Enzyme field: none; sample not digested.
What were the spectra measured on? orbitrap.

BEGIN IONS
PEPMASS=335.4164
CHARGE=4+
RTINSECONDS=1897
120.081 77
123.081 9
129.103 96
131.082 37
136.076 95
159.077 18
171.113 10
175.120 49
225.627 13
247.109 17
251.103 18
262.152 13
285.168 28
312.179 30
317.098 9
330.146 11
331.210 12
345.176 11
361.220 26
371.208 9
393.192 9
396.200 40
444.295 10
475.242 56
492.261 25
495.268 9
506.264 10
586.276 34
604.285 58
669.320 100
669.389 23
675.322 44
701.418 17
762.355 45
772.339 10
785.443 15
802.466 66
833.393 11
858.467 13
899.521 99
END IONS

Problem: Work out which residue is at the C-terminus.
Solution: Arginine (R)

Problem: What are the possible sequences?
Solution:
- DYKVASAEYHR (almost certain)

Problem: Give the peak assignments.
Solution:
136.08 imm(Y)
175.12 y1
251.10 a2
312.18 y2
475.24 y3
506.26 b4
586.28 y4-H2O
604.29 y4
675.32 y5
762.36 y6
833.39 y7

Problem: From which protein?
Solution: Mortality factor 4-like protein 2 (MORF4L2, Q15014), residues 275 to 285.

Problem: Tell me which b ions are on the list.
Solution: b4.

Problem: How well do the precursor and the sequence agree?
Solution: The error is +0.1 ppm, given a calculated m/z of 335.4164.

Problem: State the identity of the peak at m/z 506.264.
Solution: m/z 506.264 is identified as b4, representing the first 4 residues (DYKV), charge 1+.